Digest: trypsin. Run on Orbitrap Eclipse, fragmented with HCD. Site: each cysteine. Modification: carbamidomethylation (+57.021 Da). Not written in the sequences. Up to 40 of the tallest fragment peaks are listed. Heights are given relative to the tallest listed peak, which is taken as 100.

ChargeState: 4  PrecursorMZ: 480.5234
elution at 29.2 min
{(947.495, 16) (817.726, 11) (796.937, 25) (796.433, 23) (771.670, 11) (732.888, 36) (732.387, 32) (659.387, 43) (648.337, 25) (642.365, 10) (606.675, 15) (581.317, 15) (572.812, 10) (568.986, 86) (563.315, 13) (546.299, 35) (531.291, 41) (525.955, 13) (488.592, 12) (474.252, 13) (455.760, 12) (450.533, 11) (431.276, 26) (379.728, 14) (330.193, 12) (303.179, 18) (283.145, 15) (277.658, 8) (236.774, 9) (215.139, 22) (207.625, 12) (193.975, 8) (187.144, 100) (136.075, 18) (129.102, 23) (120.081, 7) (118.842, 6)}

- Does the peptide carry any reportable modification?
  No.

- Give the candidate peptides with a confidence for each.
  TLLKERYQEVLDKQR, 99%

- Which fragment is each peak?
  136.075 -> imm(Y), 187.144 -> a2, 207.625 -> y3-NH3 2+, 215.139 -> b2, 303.179 -> y2, 330.193 -> y5 2+, 379.728 -> y6 2+, 431.276 -> y3, 488.592 -> y11 3+, 531.291 -> y12 3+, 546.299 -> y4, 568.986 -> y13 3+, 572.812 -> b9-NH3 2+, 581.317 -> b9 2+, 606.675 -> y14 3+, 642.365 -> y5-NH3, 659.387 -> y5, 732.387 -> y11 2+, 732.888 -> y11 2+ isotope, 796.433 -> y12 2+, 796.937 -> y12 2+ isotope